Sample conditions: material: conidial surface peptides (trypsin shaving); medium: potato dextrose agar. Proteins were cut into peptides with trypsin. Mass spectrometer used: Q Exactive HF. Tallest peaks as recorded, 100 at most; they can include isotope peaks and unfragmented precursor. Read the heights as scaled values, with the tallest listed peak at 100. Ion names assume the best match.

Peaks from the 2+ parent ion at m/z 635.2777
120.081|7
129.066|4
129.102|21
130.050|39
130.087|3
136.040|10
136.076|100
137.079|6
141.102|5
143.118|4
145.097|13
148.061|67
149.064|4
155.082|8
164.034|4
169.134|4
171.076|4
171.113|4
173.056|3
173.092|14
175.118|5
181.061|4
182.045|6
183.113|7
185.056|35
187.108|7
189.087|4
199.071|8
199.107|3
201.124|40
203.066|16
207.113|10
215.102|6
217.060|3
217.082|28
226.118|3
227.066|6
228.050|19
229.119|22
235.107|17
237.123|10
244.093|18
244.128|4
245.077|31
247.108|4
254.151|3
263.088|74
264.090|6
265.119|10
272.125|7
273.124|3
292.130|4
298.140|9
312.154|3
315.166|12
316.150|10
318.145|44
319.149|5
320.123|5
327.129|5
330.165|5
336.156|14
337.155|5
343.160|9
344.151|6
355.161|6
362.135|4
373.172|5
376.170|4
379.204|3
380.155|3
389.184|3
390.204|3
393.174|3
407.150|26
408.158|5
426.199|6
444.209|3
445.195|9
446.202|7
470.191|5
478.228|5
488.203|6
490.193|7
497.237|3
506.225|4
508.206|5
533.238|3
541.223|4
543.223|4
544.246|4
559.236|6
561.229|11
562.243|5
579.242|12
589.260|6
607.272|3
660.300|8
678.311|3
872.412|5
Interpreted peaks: 148.06 (y1); 263.09 (y2); 376.17 (y3); 173.09 (b2); 336.16 (b3); 579.24 (b6); 678.31 (b7); 130.05 (y1-H2O); 245.08 (y2-H2O); 155.08 (b2-H2O); 318.15 (b3-H2O); 389.18 (b4-H2O); 561.23 (b6-H2O); 660.30 (b7-H2O); 145.10 (a2); 129.07 (int AG); 173.06 (int GD); 183.11 (int VT-H2O); 187.11 (int DV-CO); 189.09 (int TD-CO); 199.07 (int TD-H2O); 201.12 (int VT); 207.11 (int YA-CO); 215.10 (int DV); 217.08 (int TD); 229.12 (int DI); 235.11 (int YA); 237.12 (int TY-CO); 244.09 (int AGD); 247.11 (int TY-H2O); 265.12 (int TY); 272.13 (int GDV); 292.13 (int YAG); 298.14 (int DVT-H2O); 312.15 (int TDI-H2O); 316.15 (int DVT); 330.17 (int TDI); 343.16 (int AGDV); 373.17 (int GDVT); 445.20 (int TDID); 136.08 (Y immonium); 137.08 (Y immonium iso1); 149.06 (y1 iso1); 264.09 (y2 iso1); 319.15 (b3-H2O iso1)
Call: ATYAGDVTDIDE - 0.99
Error: +0.0 ppm; Matched intensity: 67%; Order not fixed by the main ion series: A1-T2, A4-D6, T8-D9